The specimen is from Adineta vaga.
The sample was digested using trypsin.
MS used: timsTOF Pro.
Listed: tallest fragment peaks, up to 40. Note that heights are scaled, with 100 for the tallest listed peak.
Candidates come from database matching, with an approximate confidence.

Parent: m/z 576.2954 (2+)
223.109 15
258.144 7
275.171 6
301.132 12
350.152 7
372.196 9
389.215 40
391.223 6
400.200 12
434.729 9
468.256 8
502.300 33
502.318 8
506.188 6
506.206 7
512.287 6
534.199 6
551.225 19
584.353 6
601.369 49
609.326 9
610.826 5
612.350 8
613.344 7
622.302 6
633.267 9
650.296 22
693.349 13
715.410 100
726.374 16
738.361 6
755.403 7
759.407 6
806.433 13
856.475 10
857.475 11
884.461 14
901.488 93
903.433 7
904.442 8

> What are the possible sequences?
  SYWNVINQK - 99%

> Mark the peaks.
{"a2": 223.109, "y2-NH3": 258.144, "y2": 275.171, "WN internal": 301.132, "YW internal": 350.152, "y3": 389.215, "WNV internal": 400.200, "y4": 502.300, "b4-NH3": 534.199, "b4": 551.225, "y5": 601.369, "a5": 622.302, "b5-NH3": 633.267, "b5": 650.296, "y6": 715.410, "y7-NH3": 884.461, "y7": 901.488}

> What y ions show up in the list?
y2, y3, y4, y5, y6 and y7.

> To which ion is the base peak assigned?
m/z 715.410, ion y6, the last 6 residues (NVINQK), charge 1+.

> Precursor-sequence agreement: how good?
A theoretical m/z of 576.2958 puts the error at -0.7 ppm.